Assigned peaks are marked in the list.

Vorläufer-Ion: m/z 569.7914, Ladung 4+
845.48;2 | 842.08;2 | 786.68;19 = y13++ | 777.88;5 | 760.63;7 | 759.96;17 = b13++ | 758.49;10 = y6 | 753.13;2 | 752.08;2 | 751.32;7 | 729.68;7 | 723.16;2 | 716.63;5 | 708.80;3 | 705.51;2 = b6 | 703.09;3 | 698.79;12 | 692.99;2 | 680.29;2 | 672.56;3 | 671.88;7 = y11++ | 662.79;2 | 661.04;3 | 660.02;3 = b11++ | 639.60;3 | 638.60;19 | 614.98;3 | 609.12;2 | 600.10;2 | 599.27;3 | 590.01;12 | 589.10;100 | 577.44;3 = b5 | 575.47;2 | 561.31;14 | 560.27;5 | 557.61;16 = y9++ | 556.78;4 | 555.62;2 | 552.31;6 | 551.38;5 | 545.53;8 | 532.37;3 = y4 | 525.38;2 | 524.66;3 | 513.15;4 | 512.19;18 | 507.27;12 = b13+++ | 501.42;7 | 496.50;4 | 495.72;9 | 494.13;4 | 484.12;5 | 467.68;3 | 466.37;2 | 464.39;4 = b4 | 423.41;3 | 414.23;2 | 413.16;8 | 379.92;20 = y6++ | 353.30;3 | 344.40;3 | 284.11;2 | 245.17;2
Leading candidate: NHIVIQNDNNRLSPEDIER - confident
Calculated monoisotopic mass: 2275.1305 Da; Error: +2.6 ppm; Share of listed intensity explained: 25%; Bond coverage: 8 of 18; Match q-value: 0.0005; Measured neutral mass: 2275.136 Da

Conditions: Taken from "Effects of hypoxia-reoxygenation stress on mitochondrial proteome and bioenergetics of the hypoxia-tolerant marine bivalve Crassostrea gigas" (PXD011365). This one is from Magallana gigas. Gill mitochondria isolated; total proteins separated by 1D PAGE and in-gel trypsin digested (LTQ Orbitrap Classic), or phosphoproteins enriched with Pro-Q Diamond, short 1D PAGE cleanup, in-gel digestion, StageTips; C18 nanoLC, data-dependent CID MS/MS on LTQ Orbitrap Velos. Conditions of this sample: material: gill mitochondria. Enzyme used for proteolysis: trypsin. MS/MS fragmentation: CID. Fragments were measured at unit resolution, so match them within 0.5 m/z.